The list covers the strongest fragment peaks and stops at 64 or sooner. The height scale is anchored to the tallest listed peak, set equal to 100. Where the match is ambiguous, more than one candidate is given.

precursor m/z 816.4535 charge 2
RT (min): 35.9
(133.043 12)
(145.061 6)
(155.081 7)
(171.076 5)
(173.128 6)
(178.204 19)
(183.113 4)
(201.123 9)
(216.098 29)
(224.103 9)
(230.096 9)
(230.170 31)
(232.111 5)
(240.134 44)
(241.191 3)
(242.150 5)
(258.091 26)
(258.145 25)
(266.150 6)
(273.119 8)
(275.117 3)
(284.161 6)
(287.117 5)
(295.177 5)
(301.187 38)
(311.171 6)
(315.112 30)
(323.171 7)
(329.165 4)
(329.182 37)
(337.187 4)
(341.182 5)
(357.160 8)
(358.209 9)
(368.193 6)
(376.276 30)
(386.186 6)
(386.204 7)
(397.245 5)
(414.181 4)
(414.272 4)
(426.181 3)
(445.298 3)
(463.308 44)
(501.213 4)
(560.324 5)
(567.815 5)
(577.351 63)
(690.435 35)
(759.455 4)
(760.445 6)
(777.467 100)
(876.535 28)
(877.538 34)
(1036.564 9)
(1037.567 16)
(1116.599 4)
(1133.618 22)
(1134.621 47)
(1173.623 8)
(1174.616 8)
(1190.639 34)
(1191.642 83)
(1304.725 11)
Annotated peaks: 376.276 y1 +K(tmt), 463.308 y2 +S, 577.351 y3 +N, 690.435 y4 +L, 777.467 y5 +S, 876.535 y6 +V, 1036.564 y7 +C(cam), 1133.618 y8 +P, 1190.639 y9 +G, 201.123 b2 +IS, 258.145 b3 +G, 329.182 b4 +A, 445.298 y2-H2O, 560.324 y3-NH3, 759.455 y5-H2O, 760.445 y5-NH3, 1116.599 y8-NH3, 1173.623 y9-NH3, 183.113 b2-H2O, 240.134 b3-H2O, 311.171 b4-H2O, 173.128 a2, 301.187 a4, 145.061 int. SG, 155.081 int. GP, 216.098 int. SGA, 230.096 int. PC(cam)-CO, 242.150 int. GAI, 258.091 int. PC(cam), 315.112 int. GPC(cam), 357.160 int. PC(cam)V, 414.181 int. GPC(cam)V, 133.043 C(cam) immonium, 230.170 intact tag
Rank 1: ISGAIGPC(cam)VSLNSK(tmt) (0.99)
Mass error: +0.6 ppm; Share of listed intensity explained: 68%; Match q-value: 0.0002; From protein: Protein transport protein Sec23A (Sec23a, Q01405); Location: 416-429; Taxon: Mus musculus; Precursor neutral mass: 1630.892 Da; Order taken from the database: I1-S2

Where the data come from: Species of origin: Mus musculus. The sample: run type: fraction series; material: liver; genotype: Hlcs floxed; time: 24 h fasted; tmt mix: eGFP-injected control and iCre-injected Hlcs liver knockout; fraction: 2. Cleaved with trypsin. Tandem mass spectra were obtained on Orbitrap Fusion Lumos by means of HCD fragmentation.